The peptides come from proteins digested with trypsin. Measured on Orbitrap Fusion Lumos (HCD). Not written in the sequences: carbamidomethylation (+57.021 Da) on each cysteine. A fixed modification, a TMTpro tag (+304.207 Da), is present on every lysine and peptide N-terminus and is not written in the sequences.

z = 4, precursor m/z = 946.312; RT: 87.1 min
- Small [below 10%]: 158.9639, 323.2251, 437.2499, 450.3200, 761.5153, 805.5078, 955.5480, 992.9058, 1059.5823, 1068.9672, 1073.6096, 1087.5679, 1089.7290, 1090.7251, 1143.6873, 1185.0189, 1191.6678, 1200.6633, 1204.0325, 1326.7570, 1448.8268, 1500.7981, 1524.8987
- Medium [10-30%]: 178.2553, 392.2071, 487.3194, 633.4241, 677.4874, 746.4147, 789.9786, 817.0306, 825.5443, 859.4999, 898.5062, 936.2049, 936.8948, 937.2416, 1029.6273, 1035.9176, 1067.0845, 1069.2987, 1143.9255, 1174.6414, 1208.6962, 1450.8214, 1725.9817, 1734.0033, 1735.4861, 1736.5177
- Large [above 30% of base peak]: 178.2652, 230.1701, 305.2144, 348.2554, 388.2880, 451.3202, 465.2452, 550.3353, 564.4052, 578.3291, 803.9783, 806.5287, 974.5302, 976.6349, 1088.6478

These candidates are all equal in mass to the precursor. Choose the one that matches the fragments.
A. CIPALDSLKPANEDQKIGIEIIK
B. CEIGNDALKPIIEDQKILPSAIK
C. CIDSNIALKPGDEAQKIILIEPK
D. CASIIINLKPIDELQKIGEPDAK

A fits best. Series b and y, matched ions: 24 for A, 4 for B, 4 for C and 3 for D.

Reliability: 99%
Fragment annotation: whole tag 305.2144, a1+ 437.2499, y1+ 451.3202, b1+ 465.2452, a2+ 550.3353, y2+ 564.4052, b2+ 578.3291, SLK internal 633.4241, y3+ 677.4874, b4+ 746.4147, y8++ 761.5153, b9++ 803.9783, y4+ 806.5287, y9-NH3++ 817.0306, y9++ 825.5443, b5+ 859.4999, b16+++ 898.5062, b17+++ 936.2049, y17+++ 936.8948, b6+ 974.5302, y6+ 976.6349, b19+++ 992.9058, b20+++ 1035.9176, b14++ 1067.0845, y21+++ 1068.9672, y21+++ M+1 1069.2987, b21+++ 1073.6096, y14++ 1088.6478, y7+ 1089.7290, y7+ M+1 1090.7251, b8+ 1174.6414